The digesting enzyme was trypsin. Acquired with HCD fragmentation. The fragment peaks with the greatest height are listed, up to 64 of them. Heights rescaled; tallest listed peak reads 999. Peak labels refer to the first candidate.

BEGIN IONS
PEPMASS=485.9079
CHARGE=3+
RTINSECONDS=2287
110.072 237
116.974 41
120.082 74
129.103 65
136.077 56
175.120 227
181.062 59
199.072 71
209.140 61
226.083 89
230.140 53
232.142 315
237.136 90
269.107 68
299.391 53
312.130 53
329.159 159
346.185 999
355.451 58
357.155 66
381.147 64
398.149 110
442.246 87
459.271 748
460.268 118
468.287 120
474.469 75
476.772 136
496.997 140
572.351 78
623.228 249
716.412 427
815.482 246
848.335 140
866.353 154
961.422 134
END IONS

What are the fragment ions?
175.120 = y1 +R, 232.142 = y2 +G, 346.185 = y3 +N, 459.271 = y4 +L, 230.140 = y4++, 572.351 = y5 +L, 716.412 = y7 +GS, 815.482 = y8 +V, 476.772 = y9++ +H, 329.159 = y3-NH3, 442.246 = y4-NH3, 226.083 = b2-H2O, 623.228 = b5-H2O, 866.353 = b8-H2O, 209.140 = internal HV-CO, 237.136 = internal HV, 269.107 = internal MH, 398.149 = internal EMH, 110.072 = imm(H)

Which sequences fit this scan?
ENEMHVGSLLNGR [confident]

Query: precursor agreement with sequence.
The calculated m/z comes out at 485.9051, for an error of +5.7 ppm.